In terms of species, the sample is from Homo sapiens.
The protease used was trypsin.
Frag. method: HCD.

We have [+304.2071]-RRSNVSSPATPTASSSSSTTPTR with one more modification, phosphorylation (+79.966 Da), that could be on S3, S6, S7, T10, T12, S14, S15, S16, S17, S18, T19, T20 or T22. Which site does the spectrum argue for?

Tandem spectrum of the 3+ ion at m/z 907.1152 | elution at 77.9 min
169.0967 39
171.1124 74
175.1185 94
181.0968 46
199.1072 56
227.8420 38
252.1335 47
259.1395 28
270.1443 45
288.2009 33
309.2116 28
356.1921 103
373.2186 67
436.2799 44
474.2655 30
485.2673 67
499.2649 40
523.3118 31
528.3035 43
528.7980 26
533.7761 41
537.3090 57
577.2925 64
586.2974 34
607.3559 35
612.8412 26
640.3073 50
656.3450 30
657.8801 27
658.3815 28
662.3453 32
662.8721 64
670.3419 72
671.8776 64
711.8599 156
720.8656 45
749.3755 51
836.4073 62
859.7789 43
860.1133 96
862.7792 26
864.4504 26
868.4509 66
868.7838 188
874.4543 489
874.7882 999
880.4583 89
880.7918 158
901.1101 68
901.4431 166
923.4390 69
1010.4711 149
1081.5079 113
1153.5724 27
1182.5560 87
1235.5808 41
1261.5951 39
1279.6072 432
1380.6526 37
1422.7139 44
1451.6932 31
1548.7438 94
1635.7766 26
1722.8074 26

The peptide is [+304.2071]-RRS[+79.9663]NVSSPATPTASSSSSTTPTR, with the modification on S3. The modification must be on S3, not on S6, to fit b5 2+ at 499.2649 and y18 at 1722.8074. S3, not S7, is consistent with b5 2+ at 499.2649, y17 at 1635.7766 and y18 at 1722.8074. Fits S3, not T10: b5 2+ at 499.2649, b9 2+ at 670.3419 and y16 at 1548.7438.

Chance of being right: 90%
Explained peaks: 874.79 is precursor-H3PO4 3+ isotope, 874.45 is precursor-H3PO4 3+, 1279.61 is y13, 901.44 is precursor-NH3 3+, 711.86 is b10-H2O 2+, 1010.47 is y10, 1081.51 is y11, 356.19 is y3-NH3, 175.12 is y1, 1548.74 is y16, 1182.56 is y12, 171.11 is TP-CO internal, 670.34 is b9 2+, 923.44 is y9, 901.11 is precursor-H2O 3+, 373.22 is y3, 671.88 is b10-H3PO4 2+, 577.29 is b7-H2O 2+, 836.41 is y8, 537.31 is b7-H3PO4 2+, 199.11 is TP internal, 749.38 is y7, 640.31 is y13 2+, 252.13 is PAT-H2O internal, 181.10 is TP-H2O internal, 270.14 is PAT internal, 720.87 is b10 2+, 1422.71 is b10-H2O, 533.78 is b6-H2O 2+, 499.26 is b5 2+, 1261.60 is y13-H2O, 169.10 is PA internal, 1380.65 is y14, 586.30 is b7 2+, 662.35 is y6, 1451.69 is y15, 474.27 is y4, 309.21 is b2 2+, 259.14 is y2-NH3, 1153.57 is b7-H2O, 1722.81 is y18, 1635.78 is y17